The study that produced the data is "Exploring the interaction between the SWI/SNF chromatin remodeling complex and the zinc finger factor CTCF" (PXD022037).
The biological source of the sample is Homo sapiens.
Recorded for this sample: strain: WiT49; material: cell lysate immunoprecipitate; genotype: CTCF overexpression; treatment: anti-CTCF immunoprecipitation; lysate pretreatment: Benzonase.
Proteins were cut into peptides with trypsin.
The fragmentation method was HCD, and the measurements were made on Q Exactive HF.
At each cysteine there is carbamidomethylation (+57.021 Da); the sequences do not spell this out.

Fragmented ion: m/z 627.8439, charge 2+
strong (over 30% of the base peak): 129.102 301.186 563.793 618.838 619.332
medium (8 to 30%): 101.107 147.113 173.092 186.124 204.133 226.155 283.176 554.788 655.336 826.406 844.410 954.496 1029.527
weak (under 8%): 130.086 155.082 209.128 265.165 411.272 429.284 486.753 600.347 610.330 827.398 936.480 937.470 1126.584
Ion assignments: y3 = 301.19, y1-18 = 129.10, p-17^2 = 619.33, y11^2 = 563.79, p-18^2 = 618.84, b9 = 954.50, b3 = 283.18, b2 = 226.16, b11^2 = 554.79, b6 = 655.34, b8 = 826.41, y2 = 204.13, y10 = 1029.53, a1 = 101.11, y8 = 844.41, y1 = 147.11, y2-18 = 186.12, y8-17 = 827.40, y11 = 1126.58, b9-18 = 936.48, b3-18 = 265.17, y6 = 600.35, b9-17 = 937.47, b4 = 411.27, b2-17 = 209.13, PG internal = 155.08, y1-17 = 130.09, y4 = 429.28, y9^2 = 486.75
Ranked matches: {"KPGKEDGNKPGK": 0.99}
Calculated monoisotopic mass: 1253.6728 Da | Intensity explained: 97% | Cleavages seen: 9 of 11 | Source protein: Immunoglobulin G-binding protein A (spa, P38507)